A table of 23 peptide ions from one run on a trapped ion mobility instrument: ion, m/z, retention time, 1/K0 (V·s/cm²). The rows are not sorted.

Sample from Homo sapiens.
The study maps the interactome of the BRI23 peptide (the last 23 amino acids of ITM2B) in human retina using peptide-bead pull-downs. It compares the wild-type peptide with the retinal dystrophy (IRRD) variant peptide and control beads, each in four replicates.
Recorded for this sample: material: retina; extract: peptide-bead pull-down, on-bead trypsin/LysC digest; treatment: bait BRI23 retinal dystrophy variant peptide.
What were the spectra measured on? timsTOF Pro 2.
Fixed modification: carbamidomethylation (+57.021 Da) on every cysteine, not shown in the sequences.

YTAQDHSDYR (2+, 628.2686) RT 6.4 min; 1/K0 = 0.911
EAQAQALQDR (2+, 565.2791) RT 8.4 min; 1/K0 = 0.872
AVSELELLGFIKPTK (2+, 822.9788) RT 40.3 min; 1/K0 = 1.136
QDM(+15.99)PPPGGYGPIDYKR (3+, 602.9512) RT 21.4 min; 1/K0 = 0.945
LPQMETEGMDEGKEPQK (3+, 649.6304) RT 15.7 min; 1/K0 = 0.932
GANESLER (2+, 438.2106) RT 6.4 min; 1/K0 = 0.755
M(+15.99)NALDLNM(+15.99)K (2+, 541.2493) RT 25.3 min; 1/K0 = 0.866
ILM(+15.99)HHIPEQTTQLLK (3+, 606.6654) RT 23.3 min; 1/K0 = 0.873
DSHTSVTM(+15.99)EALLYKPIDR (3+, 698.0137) RT 32.8 min; 1/K0 = 0.982
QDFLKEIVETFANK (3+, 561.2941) RT 42.4 min; 1/K0 = 0.828
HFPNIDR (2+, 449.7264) RT 13.3 min; 1/K0 = 0.812
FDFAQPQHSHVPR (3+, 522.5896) RT 15.9 min; 1/K0 = 0.850
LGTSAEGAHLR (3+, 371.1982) RT 8.9 min; 1/K0 = 0.758
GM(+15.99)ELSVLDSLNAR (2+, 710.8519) RT 36.6 min; 1/K0 = 0.999
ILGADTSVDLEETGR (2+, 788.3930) RT 24.9 min; 1/K0 = 1.036
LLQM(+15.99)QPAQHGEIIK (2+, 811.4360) RT 20.4 min; 1/K0 = 1.077
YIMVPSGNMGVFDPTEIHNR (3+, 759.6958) RT 35.1 min; 1/K0 = 0.937
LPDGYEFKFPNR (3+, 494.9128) RT 29.6 min; 1/K0 = 0.812
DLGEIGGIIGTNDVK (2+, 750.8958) RT 34.1 min; 1/K0 = 1.020
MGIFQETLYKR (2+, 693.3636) RT 28.2 min; 1/K0 = 1.015
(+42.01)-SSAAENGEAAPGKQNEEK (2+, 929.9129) RT 7.2 min; 1/K0 = 1.164
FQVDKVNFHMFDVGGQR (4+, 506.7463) RT 33.5 min; 1/K0 = 0.822
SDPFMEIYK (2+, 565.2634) RT 31.1 min; 1/K0 = 0.881